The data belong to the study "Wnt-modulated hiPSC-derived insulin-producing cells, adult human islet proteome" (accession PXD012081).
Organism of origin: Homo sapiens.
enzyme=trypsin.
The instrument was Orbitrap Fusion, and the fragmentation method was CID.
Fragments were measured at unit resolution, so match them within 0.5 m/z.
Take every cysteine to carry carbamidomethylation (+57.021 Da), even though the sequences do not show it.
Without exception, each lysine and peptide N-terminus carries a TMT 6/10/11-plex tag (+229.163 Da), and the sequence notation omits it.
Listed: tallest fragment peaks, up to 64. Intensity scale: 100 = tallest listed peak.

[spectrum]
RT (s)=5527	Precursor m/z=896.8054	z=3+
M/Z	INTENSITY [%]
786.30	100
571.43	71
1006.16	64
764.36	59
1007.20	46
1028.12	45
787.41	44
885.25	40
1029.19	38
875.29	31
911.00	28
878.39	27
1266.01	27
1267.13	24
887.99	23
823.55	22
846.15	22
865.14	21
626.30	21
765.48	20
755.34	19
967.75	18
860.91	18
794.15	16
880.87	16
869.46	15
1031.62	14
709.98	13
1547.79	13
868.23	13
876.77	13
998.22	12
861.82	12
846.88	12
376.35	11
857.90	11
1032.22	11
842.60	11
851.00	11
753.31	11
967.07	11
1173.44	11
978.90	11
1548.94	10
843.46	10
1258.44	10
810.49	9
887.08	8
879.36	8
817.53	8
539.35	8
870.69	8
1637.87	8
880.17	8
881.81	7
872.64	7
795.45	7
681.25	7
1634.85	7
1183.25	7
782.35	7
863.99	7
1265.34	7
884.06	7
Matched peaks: 376.35 (y1); 539.35 (y2); 626.30 (y3); 755.34 (y4); 1547.79 (y11); 1173.44 (y15++); 571.43 (b5++); 709.98 (b7++); 753.31 (b8++); 782.35 (b9++); 846.88 (b10++); 911.00 (b11++); 967.75 (b12++); 1032.22 (b13++); 1548.94 (y11 isotope)
Leading candidate: LYKYDYNSGEELESYK (confidence 99%)
Elemental formula: C115[13C]12H189N22[15N]3O38
Monoisotopic mass: 2687.3939 Da
Explained intensity: 21%
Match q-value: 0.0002
Species: Homo sapiens
Measured neutral mass: 2687.394 Da
Residues whose order the peaks leave open: Y2-D5, Y6-N7